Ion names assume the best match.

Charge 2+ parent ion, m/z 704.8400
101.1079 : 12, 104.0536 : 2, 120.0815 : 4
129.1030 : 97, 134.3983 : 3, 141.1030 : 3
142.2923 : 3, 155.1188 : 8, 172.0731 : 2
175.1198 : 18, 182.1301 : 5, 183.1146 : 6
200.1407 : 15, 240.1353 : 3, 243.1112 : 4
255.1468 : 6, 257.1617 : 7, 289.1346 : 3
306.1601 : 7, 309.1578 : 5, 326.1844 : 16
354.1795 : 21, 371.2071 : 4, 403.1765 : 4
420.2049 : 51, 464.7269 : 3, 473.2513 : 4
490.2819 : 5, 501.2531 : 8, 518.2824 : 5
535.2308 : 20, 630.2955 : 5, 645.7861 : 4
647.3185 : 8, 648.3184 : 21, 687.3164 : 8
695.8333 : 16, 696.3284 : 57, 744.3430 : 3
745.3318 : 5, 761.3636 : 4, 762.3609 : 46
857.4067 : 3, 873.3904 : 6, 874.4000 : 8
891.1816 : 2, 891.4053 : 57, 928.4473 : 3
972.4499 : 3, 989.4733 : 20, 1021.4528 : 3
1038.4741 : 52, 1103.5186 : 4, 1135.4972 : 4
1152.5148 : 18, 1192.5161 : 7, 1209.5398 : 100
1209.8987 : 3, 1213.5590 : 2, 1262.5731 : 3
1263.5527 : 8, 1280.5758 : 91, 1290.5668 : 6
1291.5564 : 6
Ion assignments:
ion	m/z
y10	1209.5398
y11	1280.5758
y7	891.4053
precursor-NH3^2	696.3284
y8	1038.4741
y3	420.2049
y6	762.3609
b4-NH3	354.1795
y5	648.3184
b9	989.4733
y4	535.2308
y9	1152.5148
y1	175.1198
precursor-H2O^2	695.8333
b2	200.1407
a1	101.1079
b6	647.3185
y11-NH3	1263.5527
b5-NH3	501.2531
b3	257.1617
y2	306.1601
y10-NH3	1192.5161
y7-H2O	873.3904
b2-NH3	183.1146
b6-NH3	630.2955
b2-H2O	182.1301
y6-NH3	745.3318
imm. F	120.0815
b7	761.3636
y3-NH3	403.1765
b4	371.2071
b10	1103.5186
AGN internal	243.1112
y9-NH3	1135.4972
b9-NH3	972.4499
y2-NH3	289.1346
y8-NH3	1021.4528
b3-NH3	240.1353
b7-NH3	744.3430
y11-H2O	1262.5731
imm. M	104.0536
GN internal	172.0731
Suggested sequence: KAGNFENLDNMR - 99%
PTMs: none
Elemental formula: C58H93N19O20S
Precursor error: +6.3 ppm
Bonds covered: 11 of 11
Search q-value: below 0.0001
Protein match: Trigger factor (tig, A0A4P6HLQ3)
Residues: 257-268
Neutral mass: 1407.665 Da
Order taken from the database: none

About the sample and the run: Sample details: material: cells; genotype: wild type; treatment: electron donor: ethanol; dose: 20 mM; medium: sulfate basal medium with cobalt and vitamin B12; time: mid-exponential phase. Protein cleavage by trypsin. The instrument was Orbitrap Exploris 480, and the fragmentation method was HCD.